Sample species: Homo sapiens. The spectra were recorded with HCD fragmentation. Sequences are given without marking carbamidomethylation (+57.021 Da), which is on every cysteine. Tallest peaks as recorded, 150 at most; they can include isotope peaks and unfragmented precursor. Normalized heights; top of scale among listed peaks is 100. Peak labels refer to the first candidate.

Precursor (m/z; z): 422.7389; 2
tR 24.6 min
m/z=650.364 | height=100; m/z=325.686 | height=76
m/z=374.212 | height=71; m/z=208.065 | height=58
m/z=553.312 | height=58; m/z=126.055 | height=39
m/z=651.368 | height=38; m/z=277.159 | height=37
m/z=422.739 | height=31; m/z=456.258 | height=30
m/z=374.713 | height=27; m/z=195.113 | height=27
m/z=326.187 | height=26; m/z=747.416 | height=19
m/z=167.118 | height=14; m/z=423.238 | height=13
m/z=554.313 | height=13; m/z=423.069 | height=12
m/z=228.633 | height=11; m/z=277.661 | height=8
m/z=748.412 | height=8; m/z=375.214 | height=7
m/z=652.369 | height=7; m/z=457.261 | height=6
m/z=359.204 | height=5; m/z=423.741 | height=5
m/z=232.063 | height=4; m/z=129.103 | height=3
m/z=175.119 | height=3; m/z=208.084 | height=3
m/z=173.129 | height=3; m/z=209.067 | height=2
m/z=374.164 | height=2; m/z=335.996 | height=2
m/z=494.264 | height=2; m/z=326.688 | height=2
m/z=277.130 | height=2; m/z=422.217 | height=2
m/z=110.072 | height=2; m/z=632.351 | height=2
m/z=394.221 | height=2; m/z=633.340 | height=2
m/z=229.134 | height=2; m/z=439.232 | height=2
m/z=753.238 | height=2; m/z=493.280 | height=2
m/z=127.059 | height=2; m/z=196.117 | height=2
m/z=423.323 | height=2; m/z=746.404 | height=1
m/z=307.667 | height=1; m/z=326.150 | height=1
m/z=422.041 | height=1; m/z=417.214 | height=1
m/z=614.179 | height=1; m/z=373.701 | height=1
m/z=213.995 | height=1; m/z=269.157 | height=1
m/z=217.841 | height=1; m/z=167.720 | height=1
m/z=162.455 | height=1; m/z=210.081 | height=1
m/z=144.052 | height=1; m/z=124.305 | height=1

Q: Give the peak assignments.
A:
y1 +R 175.119
y3 +PS 359.204
y4 +P 456.258
y4++ 228.633
y5 +P 553.312
y5++ 277.159
y6 +P 650.364
y6++ 325.686
y7 +P 747.416
y7++ 374.212
b2 +PP 195.113
y4-NH3 439.232
y6-H2O 632.351
y6-NH3 633.340
a2 167.118
precursor++ 422.739
b2 iso1 196.117
y4++ iso1 229.134
y5++ iso1 277.661
y6++ iso1 326.187
y6++ iso2 326.688
y7++ iso1 374.713
y7++ iso2 375.214
precursor++ iso1 423.238
precursor++ iso2 423.741
y4 iso1 457.261
y5 iso1 554.313
y6 iso1 651.368
y6 iso2 652.369

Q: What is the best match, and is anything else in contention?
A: PPPPPPSR, very strong, 99%

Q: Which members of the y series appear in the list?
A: y1, y3, y4, y5, y6 and y7.